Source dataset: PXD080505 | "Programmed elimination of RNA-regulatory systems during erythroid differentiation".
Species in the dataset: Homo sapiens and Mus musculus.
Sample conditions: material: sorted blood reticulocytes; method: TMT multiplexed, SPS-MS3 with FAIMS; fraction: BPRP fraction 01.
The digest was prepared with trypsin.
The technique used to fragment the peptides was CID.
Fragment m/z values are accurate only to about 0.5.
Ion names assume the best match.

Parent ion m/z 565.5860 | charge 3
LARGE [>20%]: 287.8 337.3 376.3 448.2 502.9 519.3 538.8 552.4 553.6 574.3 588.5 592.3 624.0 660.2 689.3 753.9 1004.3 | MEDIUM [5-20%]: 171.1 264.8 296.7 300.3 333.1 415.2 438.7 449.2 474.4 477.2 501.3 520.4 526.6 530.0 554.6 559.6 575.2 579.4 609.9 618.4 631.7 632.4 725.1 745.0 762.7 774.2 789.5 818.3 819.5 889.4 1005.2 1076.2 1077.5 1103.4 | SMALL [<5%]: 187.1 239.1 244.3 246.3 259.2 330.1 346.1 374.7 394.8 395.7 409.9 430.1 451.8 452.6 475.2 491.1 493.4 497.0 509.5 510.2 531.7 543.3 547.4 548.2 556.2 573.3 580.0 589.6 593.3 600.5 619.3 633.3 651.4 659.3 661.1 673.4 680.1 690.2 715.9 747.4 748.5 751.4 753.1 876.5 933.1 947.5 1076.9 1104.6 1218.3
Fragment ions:
376.3	y1
477.2	y2
592.3	y3
171.1	b2
300.3	b3
415.2	b4
530.0	b5
659.3	b6
774.2	b7
889.4	b8
1004.3	b9
502.9	b9^2
1103.4	b10
552.4	b10^2
660.2	b12^2
673.4	y4-H2O
631.7	y9-H2O^2
689.3	y10-H2O^2
753.9	y11-H2O^2
574.3	y8-H2O^2 or y3-H2O
789.5	y5-NH3 or y12-H2O^2
559.6	precursor-H2O^3
593.3	y3 M+1
1005.2	b9 M+1
1104.6	b10 M+1
Top hit: VAEDDEDDDVDTK(tmt), probability 0.99
Modifications: a TMT 6/10/11-plex tag on K13 | Molecular formula: C65[13C]4H108N15[15N]O33 | Monoisotopic mass: 1693.7369 Da | Precursor error: -0.4 ppm | Matched intensity: 41% | Bond coverage: 11 of 12